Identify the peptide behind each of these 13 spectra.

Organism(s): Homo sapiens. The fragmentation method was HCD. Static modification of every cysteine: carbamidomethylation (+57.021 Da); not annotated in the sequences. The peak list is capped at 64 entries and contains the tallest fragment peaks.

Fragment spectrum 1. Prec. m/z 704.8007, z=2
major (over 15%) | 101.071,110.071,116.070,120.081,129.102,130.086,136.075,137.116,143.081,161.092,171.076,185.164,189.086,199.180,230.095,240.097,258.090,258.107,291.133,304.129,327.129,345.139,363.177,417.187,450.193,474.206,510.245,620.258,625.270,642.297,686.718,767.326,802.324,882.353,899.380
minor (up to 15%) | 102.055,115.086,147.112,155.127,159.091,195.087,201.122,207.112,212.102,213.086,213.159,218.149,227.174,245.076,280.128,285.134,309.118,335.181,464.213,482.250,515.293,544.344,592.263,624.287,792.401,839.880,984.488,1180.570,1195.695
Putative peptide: STSSFPCPAGHFN 99%
Fragment matches: imm. H (110.071) | imm. F (120.081) | a2 (161.092) | b2-H2O (171.076) | b2 (189.086) | internal GH (195.087) | internal PC-CO (230.095) | internal PC (258.090) | b3-H2O (258.107) | y2 (280.128) | internal HF (285.134) | b4-H2O (345.139) | internal PAGH (363.177) | y3 (417.187) | y8 2+ (450.193) | y4 (474.206) | internal PAGHF (510.245) | internal PCPAGH (620.258) | y6-NH3 (625.270) | y6 (642.297) | y7 (802.324) | y8-NH3 (882.353) | y8 (899.380)

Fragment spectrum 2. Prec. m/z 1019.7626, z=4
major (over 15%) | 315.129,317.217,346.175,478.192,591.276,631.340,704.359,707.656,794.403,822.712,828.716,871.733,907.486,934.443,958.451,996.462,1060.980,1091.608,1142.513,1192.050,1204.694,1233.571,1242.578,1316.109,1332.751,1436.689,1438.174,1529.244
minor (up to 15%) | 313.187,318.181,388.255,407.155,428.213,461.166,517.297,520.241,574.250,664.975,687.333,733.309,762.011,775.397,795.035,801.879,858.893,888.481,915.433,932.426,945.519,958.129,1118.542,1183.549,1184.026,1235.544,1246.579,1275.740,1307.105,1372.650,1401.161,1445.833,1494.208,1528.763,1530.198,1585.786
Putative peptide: LM[Oxidation]EDLDRNKDQEVNFQEYVTFLGALALIYNEALKG 99%
Fragment matches: internal GALA (313.187) | internal NEA (315.129) | y3 (317.217) | internal FLG (318.181) | y4 (388.255) | internal YNE (407.155) | internal NEAL (428.213) | internal YNEA (478.192) | y5 (517.297) | internal QEYV (520.241) | y6 (631.340) | b17 3+ (707.656) | b6 (733.309) | b18 3+ (762.011) | y7 (794.403) | b19 3+ (795.035) | b13 2+ (801.879) | b20 3+ (828.716) | b14 2+ (858.893) | y8 (907.486) | b22 3+ (915.433) | b15 2+ (932.426) | b23 3+ (934.443) | b24 3+ (958.129) | b16 2+ (996.462) | b17 2+ (1060.980) | y10 (1091.608) | b18 2+ (1142.513) | b19-NH3 2+ (1183.549) | b19 2+ (1192.050) | y11 (1204.694) | b20-H2O 2+ (1233.571) | b20 2+ (1242.578) | b10 (1246.579) | y12 (1275.740) | b21-H2O 2+ (1307.105) | b21 2+ (1316.109) | y13 (1332.751) | b22 2+ (1372.650) | b23 2+ (1401.161) | b24 2+ (1436.689) | y14 (1445.833) | y28-NH3 2+ (1585.786)

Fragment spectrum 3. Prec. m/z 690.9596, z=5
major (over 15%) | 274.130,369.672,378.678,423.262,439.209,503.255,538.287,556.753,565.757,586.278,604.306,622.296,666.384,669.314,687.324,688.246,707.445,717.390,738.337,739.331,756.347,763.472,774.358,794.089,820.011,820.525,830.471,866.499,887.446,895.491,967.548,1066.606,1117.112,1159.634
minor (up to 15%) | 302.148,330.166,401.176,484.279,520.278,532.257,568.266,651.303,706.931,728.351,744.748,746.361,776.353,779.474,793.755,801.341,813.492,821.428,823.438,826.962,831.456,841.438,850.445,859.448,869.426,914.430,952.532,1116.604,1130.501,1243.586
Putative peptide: HPGFFTSIGQM[Oxidation]TDLIHTEKDLVTSLKDYIK 99%
Fragment matches: b3-H2O (274.130) | internal PGF (302.148) | internal TDL (330.166) | b7-H2O 2+ (378.678) | y3 (423.262) | b4 (439.209) | y8 2+ (484.279) | y4-H2O (520.278) | y4 (538.287) | b5-H2O (568.266) | b5 (586.278) | y5 (666.384) | b6-H2O (669.314) | b6 (687.324) | y19 3+ (744.748) | a7 (746.361) | b7-H2O (756.347) | b7 (774.358) | y6 (779.474) | y20 3+ (793.755) | y20 3+ isotope (794.089) | y14 2+ (826.962) | a8 (859.448) | y7 (866.499) | b8-H2O (869.426) | b8 (887.446) | y15 2+ (895.491) | y8 (967.548) | y9 (1066.606) | y19 2+ (1116.604) | y19 2+ isotope (1117.112)

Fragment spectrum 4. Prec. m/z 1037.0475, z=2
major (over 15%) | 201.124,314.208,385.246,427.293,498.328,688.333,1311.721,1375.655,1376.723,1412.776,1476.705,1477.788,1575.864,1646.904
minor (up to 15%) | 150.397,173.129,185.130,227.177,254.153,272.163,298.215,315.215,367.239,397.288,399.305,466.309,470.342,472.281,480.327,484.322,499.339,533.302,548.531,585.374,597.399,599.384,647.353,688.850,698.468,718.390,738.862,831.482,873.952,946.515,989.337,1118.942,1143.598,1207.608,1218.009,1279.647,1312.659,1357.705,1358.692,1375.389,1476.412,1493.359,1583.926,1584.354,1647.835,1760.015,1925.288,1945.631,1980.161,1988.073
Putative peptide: SLILAVTPANM[Oxidation]DLANSDALK 90%
Fragment matches: a2 (173.129) | internal LA (185.130) | b2 (201.124) | internal LI (227.177) | internal AVT-H2O (254.153) | internal AVT (272.163) | internal ILA (298.215) | b3 (314.208) | internal LAVT (385.246) | b4 (427.293) | b5 (498.328) | b6 (597.399) | y13 2+ (688.333) | y14 2+ (738.862) | y13 (1375.655) | y14 (1476.705)

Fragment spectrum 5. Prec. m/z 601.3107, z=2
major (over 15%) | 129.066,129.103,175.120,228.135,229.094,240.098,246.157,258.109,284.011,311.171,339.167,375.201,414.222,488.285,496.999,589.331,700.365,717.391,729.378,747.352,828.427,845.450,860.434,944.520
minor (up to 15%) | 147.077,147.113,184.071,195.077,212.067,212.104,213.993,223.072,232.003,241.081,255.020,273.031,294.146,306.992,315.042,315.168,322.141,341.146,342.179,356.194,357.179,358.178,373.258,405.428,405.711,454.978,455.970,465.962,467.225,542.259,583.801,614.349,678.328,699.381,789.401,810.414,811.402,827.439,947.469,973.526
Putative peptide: Q[Deamidated]QVQQTLEAR 85%; alternatively QQ[Deamidated]VQQTLEAR 15%
Fragment matches (best match): y1 (175.120) | internal QV (228.135) | b2-H2O (240.098) | b2-NH3 (241.081) | y2 (246.157) | b2 (258.109) | b3-H2O (339.167) | internal QVQ (356.194) | b3 (357.179) | y3 (375.201) | y7-H2O 2+ (414.222) | b4-H2O (467.225) | y4 (488.285) | y5 (589.331) | y6-H2O (699.381) | y6-NH3 (700.365) | y6 (717.391) | y7-NH3 (828.427) | y7 (845.450) | y8 (944.520)

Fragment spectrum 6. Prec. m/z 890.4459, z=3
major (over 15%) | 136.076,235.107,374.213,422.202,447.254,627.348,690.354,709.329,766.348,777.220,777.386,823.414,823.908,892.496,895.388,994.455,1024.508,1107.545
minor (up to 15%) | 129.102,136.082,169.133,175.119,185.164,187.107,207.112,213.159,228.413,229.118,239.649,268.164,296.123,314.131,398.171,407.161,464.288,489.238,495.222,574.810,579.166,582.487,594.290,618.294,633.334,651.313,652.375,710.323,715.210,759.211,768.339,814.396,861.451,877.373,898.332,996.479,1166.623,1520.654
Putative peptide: AYYPVGPIYPPGSTVLVEGGYDAGAR 99%
Fragment matches: imm. Y (136.076) | y1 (175.119) | internal VL-CO (185.164) | a2 (207.112) | internal VL (213.159) | internal VE (229.118) | b2 (235.107) | internal GPI (268.164) | y4 (374.213) | b3 (398.171) | internal PVGPI (464.288) | y5 (489.238) | b4 (495.222) | b5 (594.290) | internal PVGPIY (627.348) | b6 (651.313) | y7 (709.329) | y8 (766.348) | y17-H2O 2+ (814.396) | y17 2+ (823.414) | b8 (861.451) | y9-H2O (877.373) | y9 (895.388) | y10 (994.455) | b9 (1024.508) | y11 (1107.545)

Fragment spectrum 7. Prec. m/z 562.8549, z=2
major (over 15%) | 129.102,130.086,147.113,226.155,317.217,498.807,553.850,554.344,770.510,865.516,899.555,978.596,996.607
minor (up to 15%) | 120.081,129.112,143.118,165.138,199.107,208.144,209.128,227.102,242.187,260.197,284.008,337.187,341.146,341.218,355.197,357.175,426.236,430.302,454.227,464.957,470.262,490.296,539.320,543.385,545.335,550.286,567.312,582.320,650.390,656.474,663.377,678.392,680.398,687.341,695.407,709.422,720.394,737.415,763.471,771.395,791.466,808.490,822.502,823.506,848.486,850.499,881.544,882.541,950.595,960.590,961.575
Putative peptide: KPENLLLGLK 99%
Fragment matches: y1-H2O (129.102) | y1-NH3 (130.086) | y1 (147.113) | internal PE-CO (199.107) | b2-H2O (208.144) | b2-NH3 (209.128) | b2 (226.155) | internal PE (227.102) | y2-H2O (242.187) | y2 (260.197) | y3 (317.217) | b3-H2O (337.187) | internal PEN (341.146) | internal NLL (341.218) | b3 (355.197) | internal ENL (357.175) | y4 (430.302) | internal PENL (454.227) | internal ENLL (470.262) | y9-NH3 2+ (490.296) | y9 2+ (498.807) | y5 (543.385) | precursor-H2O 2+ (553.850) | precursor-NH3 2+ (554.344) | internal PENLL (567.312) | b5 (582.320) | y6 (656.474) | internal PENLLL (680.398) | b6 (695.407) | y7 (770.510) | b7-NH3 (791.466) | b7 (808.490) | b8-NH3 (848.486) | b8 (865.516) | y8-H2O (881.544) | y8-H2O isotope (882.541) | y8 (899.555) | a9 (950.595) | b9-H2O (960.590) | b9-NH3 (961.575) | b9 (978.596) | y9 (996.607)

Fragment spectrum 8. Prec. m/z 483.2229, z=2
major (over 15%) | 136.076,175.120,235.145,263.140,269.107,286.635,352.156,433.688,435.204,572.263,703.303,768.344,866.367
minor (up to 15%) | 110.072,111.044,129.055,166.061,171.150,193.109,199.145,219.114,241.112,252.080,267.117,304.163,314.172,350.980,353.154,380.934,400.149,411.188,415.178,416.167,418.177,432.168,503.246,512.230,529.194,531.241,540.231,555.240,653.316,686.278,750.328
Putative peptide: VYMHMER 99%
Fragment matches: imm. H (110.072) | imm. Y (136.076) | y1 (175.120) | a2 (235.145) | internal MH-CO (241.112) | b2 (263.140) | internal MH (269.107) | y4 2+ (286.635) | y2 (304.163) | y5 2+ (352.156) | internal MHM (400.149) | y3-NH3 (418.177) | internal YMH (432.168) | y6 2+ (433.688) | y3 (435.204) | a4 (503.246) | internal MHME (529.194) | b4 (531.241) | y4-NH3 (555.240) | y4 (572.263) | y5-NH3 (686.278) | y5 (703.303) | y6 (866.367)

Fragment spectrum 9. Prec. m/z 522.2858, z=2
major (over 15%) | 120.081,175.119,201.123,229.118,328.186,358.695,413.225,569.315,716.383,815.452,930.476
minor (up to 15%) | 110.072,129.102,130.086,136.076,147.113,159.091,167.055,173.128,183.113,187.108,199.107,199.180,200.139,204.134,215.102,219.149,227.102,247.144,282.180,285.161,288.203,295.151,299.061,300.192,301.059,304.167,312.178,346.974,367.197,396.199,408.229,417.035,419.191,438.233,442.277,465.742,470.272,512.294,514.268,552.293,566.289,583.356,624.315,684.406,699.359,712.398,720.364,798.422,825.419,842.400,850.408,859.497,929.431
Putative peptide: IDVFGVTHR 99%
Fragment matches: imm. H (110.072) | imm. F (120.081) | y1 (175.119) | internal DV-CO (187.108) | a2 (201.123) | internal DV (215.102) | internal VF-CO (219.149) | b2 (229.118) | internal VF (247.144) | y5 2+ (285.161) | y2-NH3 (295.151) | a3 (300.192) | internal VFG (304.167) | y2 (312.178) | b3 (328.186) | y6 2+ (358.695) | y3-NH3 (396.199) | y7 2+ (408.229) | y3 (413.225) | internal DVFG (419.191) | y8 2+ (465.742) | y4 (512.294) | b5-H2O (514.268) | y5-NH3 (552.293) | y5 (569.315) | y6-NH3 (699.359) | y6 (716.383) | y7-NH3 (798.422) | y7 (815.452) | y8 (930.476)

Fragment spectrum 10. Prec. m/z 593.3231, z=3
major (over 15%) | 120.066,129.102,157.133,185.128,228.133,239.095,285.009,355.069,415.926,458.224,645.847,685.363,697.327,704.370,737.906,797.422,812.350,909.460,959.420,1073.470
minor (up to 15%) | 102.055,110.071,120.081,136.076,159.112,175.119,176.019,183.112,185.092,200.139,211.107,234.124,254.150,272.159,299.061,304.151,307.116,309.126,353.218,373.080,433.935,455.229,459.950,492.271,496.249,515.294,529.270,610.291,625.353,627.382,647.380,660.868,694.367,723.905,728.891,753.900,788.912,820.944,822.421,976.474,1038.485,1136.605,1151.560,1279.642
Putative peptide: ALSVKQLESHRAPGPST 99%
Fragment matches: y1-H2O (102.055) | imm. H (110.071) | y1 (120.066) | a2 (157.133) | internal PS (185.092) | b2 (185.128) | b3-H2O (254.150) | b3 (272.159) | y3 (304.151) | b4-H2O (353.218) | y9 2+ (455.229) | y5 (458.224) | y6 (529.270) | b11 2+ (625.353) | b6 (627.382) | b12 2+ (660.868) | y7 (685.363) | y13 2+ (704.370) | b14-H2O 2+ (728.891) | b14 2+ (737.906) | y14 2+ (753.900) | y15-NH3 2+ (788.912) | y15 2+ (797.422) | b16-H2O 2+ (820.944) | y8 (822.421) | y9 (909.460) | y10 (1038.485) | y11 (1151.560) | y12 (1279.642)

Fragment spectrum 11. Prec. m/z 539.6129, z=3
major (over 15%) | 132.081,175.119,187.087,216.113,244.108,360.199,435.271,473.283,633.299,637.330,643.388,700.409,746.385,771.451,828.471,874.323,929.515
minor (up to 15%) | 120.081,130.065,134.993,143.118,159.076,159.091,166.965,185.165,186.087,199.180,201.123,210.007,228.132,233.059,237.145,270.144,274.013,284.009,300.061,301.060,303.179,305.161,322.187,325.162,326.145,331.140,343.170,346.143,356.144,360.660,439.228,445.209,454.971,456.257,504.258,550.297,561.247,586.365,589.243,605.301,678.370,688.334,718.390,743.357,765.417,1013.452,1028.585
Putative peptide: [Acetyl]-WSCLVTGAGGLLGQR 99%
Fragment matches: internal TG (159.076) | imm. W (159.091) | y1 (175.119) | internal GQ (186.087) | internal VT (201.123) | y4 2+ (237.145) | y2 (303.179) | y3-NH3 (343.170) | y3 (360.199) | y4-NH3 (456.257) | y4 (473.283) | a4 (561.247) | y5 (586.365) | b4 (589.243) | y6 (643.388) | y7 (700.409) | y8 (771.451) | y9 (828.471) | y10 (929.515) | b10-H2O (1013.452) | y11 (1028.585)

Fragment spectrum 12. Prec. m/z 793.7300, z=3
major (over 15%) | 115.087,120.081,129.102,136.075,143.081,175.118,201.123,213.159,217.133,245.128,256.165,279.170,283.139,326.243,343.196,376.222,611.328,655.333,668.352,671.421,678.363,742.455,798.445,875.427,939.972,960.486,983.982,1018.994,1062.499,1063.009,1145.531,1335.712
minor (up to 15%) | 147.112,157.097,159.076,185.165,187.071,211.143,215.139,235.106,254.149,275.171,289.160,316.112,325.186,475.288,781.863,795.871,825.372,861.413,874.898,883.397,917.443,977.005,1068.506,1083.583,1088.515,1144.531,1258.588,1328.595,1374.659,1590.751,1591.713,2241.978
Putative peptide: AALSASEGEEVPQDKAPSHVPFL 90%
Fragment matches: a2 (115.087) | imm. F (120.081) | b2 (143.081) | b3 (256.165) | y2 (279.170) | internal EGE (316.112) | b4-H2O (325.186) | b4 (343.196) | y3 (376.222) | y4 (475.288) | y12 2+ (668.352) | y16 2+ (875.427) | y17 2+ (939.972) | y19 2+ (1018.994) | y20 2+ (1062.499) | y20 2+ isotope (1063.009) | y12 (1335.712)

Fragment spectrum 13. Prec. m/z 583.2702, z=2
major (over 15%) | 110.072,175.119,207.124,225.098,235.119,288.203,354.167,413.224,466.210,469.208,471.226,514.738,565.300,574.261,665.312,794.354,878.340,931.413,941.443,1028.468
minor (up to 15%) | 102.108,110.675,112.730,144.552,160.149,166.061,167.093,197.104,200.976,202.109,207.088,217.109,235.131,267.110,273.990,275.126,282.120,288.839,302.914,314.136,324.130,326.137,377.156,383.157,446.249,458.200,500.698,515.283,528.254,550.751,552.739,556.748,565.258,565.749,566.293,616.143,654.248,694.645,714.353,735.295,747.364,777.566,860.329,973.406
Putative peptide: HPHEHDTHR 90%
Fragment matches: imm. H (110.072) | y1 (175.119) | a2 (207.124) | b2-H2O (217.109) | b2 (235.119) | internal HE (267.110) | b3-H2O (354.167) | b6 2+ (377.156) | y3 (413.224) | y7 2+ (466.210) | y8 2+ (514.738) | y4 (528.254) | precursor-H2O 2+ (574.261) | y5 (665.312) | b6-H2O (735.295) | y6 (794.354) | y7 (931.413) | b8-H2O (973.406) | y8 (1028.468)